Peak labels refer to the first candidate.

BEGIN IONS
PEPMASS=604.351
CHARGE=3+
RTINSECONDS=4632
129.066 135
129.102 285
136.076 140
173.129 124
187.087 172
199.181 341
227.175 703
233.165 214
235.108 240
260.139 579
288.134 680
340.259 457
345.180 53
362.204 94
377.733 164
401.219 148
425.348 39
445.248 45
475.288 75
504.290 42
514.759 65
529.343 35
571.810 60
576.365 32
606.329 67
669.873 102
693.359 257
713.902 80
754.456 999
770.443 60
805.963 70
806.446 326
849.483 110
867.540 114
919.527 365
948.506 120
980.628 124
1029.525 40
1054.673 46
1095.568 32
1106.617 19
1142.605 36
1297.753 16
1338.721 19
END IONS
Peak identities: 129.10: y1-H2O, 173.13: a2, 713.90: y13^2, 770.44: y14^2, 805.96: y15^2, 849.48: y16^2, 1054.67: y10, 1297.75: y12
Interpretation: ISALENELAALRAQIAK (confidence 90%)
Modified residues: none
Calculated monoisotopic mass: 1810.0312 Da
Share of listed intensity explained: 10%
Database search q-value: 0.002
Species: Mus musculus
Precursor neutral mass: 1810.031 Da
Stretches of unproven order: N6-E7, L8-K17
Likely also present: TWLLSMIQSK, 2+, precursor 603.83. Ions: 288.13: b2, 362.20: y3, 401.22: b3, 475.29: y4, 606.33: y5, 693.36: y6, 806.45: y7, 919.53: y8

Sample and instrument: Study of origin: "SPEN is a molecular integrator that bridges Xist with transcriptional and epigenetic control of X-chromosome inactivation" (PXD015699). Sampled organism(s): Mus musculus. The proteins underwent trypsin digestion. Note that the data were acquired on Q Exactive HF-X with HCD fragmentation.